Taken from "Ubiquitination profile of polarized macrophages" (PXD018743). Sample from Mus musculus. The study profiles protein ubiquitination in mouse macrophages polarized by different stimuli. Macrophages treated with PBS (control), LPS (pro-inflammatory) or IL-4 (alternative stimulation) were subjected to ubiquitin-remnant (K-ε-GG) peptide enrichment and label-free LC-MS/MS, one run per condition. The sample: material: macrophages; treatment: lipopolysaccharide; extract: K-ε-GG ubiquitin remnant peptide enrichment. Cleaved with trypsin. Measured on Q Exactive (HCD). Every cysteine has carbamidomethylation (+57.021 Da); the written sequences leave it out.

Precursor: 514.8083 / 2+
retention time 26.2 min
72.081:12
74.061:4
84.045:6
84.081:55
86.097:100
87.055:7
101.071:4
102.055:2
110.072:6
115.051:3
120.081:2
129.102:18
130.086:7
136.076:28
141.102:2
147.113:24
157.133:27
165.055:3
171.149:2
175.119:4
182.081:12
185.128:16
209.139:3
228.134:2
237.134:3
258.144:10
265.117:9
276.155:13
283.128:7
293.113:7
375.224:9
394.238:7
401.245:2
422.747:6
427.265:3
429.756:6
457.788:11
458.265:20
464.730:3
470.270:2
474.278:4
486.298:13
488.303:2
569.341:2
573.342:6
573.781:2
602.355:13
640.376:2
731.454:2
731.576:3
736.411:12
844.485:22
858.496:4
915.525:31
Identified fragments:
- 147.113: y1 +K
- 276.155: y2 +E
- 375.224: y3 +V
- 488.303: y4 +L
- 602.355: y5 +N
- 844.485: y6 +K[GG]
- 422.747: y6²⁺
- 915.525: y7 +A
- 458.265: y7²⁺
- 185.128: b2 +IA
- 427.265: b3 +K[GG]
- 129.102: y1-H2O
- 130.086: y1-NH3
- 258.144: y2-H2O
- 157.133: a2
- 228.134: internal-NL
- 470.270: internal-K[GG]NL
- 569.341: internal-K[GG]NLV
- 72.081: imm V
- 84.045: imm E-H2O
- 84.081: imm K-NH3
- 86.097: imm L/I
- 87.055: imm N
- 102.055: imm E
Proposed peptides:
#1 IAK[GG]NLVEK [probable, 90%]
#2 LAK[GG]NLVEK [outside chance, 10%]
Modifications: a diglycine remnant of ubiquitin on K3
Molecular formula: C45H81N13O14
Share of listed intensity explained: 70%
Bonds covered: 7 of 7
Observed mass: 1027.602 Da